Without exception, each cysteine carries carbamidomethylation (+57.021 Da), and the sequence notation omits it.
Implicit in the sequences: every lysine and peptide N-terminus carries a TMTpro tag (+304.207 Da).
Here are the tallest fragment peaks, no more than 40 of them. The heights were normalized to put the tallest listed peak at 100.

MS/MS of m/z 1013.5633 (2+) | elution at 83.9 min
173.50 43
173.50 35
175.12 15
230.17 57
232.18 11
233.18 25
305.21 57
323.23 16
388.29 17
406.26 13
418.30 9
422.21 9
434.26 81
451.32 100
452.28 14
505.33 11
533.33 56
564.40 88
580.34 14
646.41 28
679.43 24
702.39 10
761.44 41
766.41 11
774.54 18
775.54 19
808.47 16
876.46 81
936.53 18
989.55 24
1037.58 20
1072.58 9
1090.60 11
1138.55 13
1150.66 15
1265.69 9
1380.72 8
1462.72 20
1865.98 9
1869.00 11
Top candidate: EVLDDLTQEDLK
Probability correct: 99%
Mods: only the fixed ones
Elemental formula: C76[13C]14H150N16[15N]4O31
Monoisotopic mass: 2025.1127 Da
Precursor error: -0.3 ppm
Annotated peaks: y1 +K (451.32), y2 +L (564.40), y3 +D (679.43), y4 +E (808.47), y5 +Q (936.53), y6 +T (1037.58), y7 +L (1150.66), y8 +D (1265.69), y9 +D (1380.72), b1 +E (434.26), b2 +V (533.33), b3 +L (646.41), b4 +D (761.44), b5 +D (876.46), b6 +L (989.55), b7 +T (1090.60), b10 +QED (1462.72), b7-H2O (1072.58), a1 (406.26), a2 (505.33), whole tag (305.21)

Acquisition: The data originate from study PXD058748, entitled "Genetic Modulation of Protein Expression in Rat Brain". Material from Rattus norvegicus was analysed. Sample details: material: whole brain. Protein digestion was performed with trypsin. Instrument: Orbitrap Fusion (fragmentation by HCD).